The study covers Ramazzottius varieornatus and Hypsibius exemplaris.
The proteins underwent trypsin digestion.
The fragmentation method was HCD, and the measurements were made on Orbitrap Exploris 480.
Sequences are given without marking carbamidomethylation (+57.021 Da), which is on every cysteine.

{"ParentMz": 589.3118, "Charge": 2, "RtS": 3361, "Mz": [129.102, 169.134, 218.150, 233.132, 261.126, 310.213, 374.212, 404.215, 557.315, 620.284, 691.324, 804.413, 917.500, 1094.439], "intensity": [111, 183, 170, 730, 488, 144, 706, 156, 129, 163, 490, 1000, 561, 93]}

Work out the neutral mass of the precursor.
1176.609 Da, found by subtracting 1.00728 from the m/z and multiplying the difference by 2.

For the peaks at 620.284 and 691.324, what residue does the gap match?
The residue matching the gap of 71.040 is alanine (A), residue mass 71.037.

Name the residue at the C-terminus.
It is lysine (K).

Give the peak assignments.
{"218.150": "y(2)", "404.215": "y(4)", "620.284": "y(6)", "691.324": "y(7)", "804.413": "y(8)", "917.500": "y(9)", "261.126": "b(2)", "374.212": "b(3)", "129.102": "y(1)-H2O", "310.213": "b(3)-CH4SO", "233.132": "a(2)", "557.315": "parent-CH4SO^2+"}

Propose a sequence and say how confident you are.
M(+15.99)LILASEADAK
Probability correct: 0.99

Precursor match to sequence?
Theoretical m/z 589.3103; mass error +2.6 ppm.

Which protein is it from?
FAD-linked oxidoreductase (BV898_03535, A0A1W0X5A0, Hypsibius exemplaris), residues 383 to 393.

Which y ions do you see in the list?
y2, y4, y6, y7, y8 and y9.

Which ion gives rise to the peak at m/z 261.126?
Ion: b(2). m/z: 261.126. Corresponds to the first 2 residues (ML), charge 1+.